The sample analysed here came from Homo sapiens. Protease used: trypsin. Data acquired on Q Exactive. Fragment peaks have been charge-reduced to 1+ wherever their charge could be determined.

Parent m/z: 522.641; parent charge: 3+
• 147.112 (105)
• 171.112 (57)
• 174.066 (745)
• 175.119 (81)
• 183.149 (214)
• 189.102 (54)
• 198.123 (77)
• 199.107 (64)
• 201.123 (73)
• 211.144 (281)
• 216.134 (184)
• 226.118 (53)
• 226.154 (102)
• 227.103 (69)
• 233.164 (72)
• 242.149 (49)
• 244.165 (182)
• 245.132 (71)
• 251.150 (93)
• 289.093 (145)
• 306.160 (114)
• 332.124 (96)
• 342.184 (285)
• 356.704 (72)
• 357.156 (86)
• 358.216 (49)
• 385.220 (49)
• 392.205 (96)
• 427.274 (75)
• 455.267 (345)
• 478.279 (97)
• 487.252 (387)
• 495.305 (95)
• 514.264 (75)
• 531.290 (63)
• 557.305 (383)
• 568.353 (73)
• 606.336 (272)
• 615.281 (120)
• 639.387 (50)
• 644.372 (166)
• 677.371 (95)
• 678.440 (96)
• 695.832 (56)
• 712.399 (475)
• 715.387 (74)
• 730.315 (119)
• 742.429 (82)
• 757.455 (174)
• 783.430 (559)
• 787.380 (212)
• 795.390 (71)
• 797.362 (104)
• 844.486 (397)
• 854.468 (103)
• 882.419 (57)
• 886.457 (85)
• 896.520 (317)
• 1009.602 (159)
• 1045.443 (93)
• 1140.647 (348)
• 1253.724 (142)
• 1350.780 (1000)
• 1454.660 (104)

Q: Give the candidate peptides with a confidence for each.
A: SKPLMLIAPKPQDK (99%)

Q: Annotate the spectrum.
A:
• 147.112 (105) [y1]
• 171.112 (57) [n/a]
• 174.066 (745) [n/a]
• 175.119 (81) [n/a]
• 183.149 (214) [internal PL-28]
• 189.102 (54) [n/a]
• 198.123 (77) [b2-18]
• 199.107 (64) [b2-17]
• 201.123 (73) [n/a]
• 211.144 (281) [internal PL]
• 216.134 (184) [b2]
• 226.118 (53) [internal PQ]
• 226.154 (102) [internal KP]
• 227.103 (69) [n/a]
• 233.164 (72) [n/a]
• 242.149 (49) [n/a]
• 244.165 (182) [n/a]
• 245.132 (71) [internal LM]
• 251.150 (93) [n/a]
• 289.093 (145) [n/a]
• 306.160 (114) [n/a]
• 332.124 (96) [n/a]
• 342.184 (285) [internal PLM]
• 356.704 (72) [y6^2]
• 357.156 (86) [n/a]
• 358.216 (49) [internal LML]
• 385.220 (49) [n/a]
• 392.205 (96) [n/a]
• 427.274 (75) [n/a]
• 455.267 (345) [internal PLML]
• 478.279 (97) [n/a]
• 487.252 (387) [y4]
• 495.305 (95) [n/a]
• 514.264 (75) [n/a]
• 531.290 (63) [n/a]
• 557.305 (383) [b5]
• 568.353 (73) [internal PLMLI]
• 606.336 (272) [n/a]
• 615.281 (120) [n/a]
• 639.387 (50) [internal PLMLIA]
• 644.372 (166) [b12-17^2]
• 677.371 (95) [n/a]
• 678.440 (96) [n/a]
• 695.832 (56) [n/a]
• 712.399 (475) [y6]
• 715.387 (74) [n/a]
• 730.315 (119) [n/a]
• 742.429 (82) [n/a]
• 757.455 (174) [n/a]
• 783.430 (559) [y7]
• 787.380 (212) [n/a]
• 795.390 (71) [n/a]
• 797.362 (104) [n/a]
• 844.486 (397) [n/a]
• 854.468 (103) [n/a]
• 882.419 (57) [n/a]
• 886.457 (85) [n/a]
• 896.520 (317) [y8]
• 1009.602 (159) [y9]
• 1045.443 (93) [n/a]
• 1140.647 (348) [y10]
• 1253.724 (142) [y11]
• 1350.780 (1000) [y12]
• 1454.660 (104) [n/a]

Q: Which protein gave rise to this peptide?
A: Activity-dependent neuroprotector homeobox protein (ADNP, Q9H2P0), residues 265 to 278.